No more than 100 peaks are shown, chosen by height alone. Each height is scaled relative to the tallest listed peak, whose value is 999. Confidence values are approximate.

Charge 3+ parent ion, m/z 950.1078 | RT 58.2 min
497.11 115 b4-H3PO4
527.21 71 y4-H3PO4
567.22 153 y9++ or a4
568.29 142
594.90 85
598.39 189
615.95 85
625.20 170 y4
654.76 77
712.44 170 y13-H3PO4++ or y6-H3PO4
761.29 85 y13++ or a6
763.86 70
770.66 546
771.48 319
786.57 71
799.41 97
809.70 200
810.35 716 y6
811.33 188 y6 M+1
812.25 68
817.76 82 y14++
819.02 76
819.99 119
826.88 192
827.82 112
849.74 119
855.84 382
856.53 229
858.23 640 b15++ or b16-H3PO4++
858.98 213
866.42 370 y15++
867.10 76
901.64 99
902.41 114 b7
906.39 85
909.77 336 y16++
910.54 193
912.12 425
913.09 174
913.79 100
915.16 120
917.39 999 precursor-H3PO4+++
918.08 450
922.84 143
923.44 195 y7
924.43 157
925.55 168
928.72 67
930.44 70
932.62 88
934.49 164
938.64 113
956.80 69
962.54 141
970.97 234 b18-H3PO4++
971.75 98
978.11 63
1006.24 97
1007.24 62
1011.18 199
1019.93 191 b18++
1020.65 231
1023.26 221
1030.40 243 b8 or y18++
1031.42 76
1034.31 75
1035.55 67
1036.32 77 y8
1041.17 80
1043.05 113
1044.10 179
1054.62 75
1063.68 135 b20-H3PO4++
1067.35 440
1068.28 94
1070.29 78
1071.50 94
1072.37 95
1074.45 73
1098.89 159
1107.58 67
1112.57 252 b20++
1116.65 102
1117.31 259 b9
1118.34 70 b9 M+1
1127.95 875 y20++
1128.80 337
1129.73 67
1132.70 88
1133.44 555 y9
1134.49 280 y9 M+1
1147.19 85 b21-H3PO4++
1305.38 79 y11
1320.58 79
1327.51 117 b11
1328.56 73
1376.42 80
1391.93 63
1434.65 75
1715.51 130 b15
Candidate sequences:
1. LHYT[Phospho]PPLQSPITDGDPLLGQS[Phospho]PWR | fairly confident
Chemical formula: C123H188N32O42P2
Explained intensity: 44%
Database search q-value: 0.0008
Taxon: Mus musculus
Precursor neutral mass: 2847.302 Da

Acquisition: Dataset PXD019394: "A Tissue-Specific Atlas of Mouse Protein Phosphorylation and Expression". The sample was prepared from Mus musculus. Sample conditions: run type: fraction series; material: testis; extract: phosphopeptides, SCX-IMAC enrichment; fraction: 4. The peptides result from digestion with trypsin. Mass spectrometer: LTQ Orbitrap. Fragmentation method: CID. Fragment masses are of low resolution, good to about 0.5 m/z.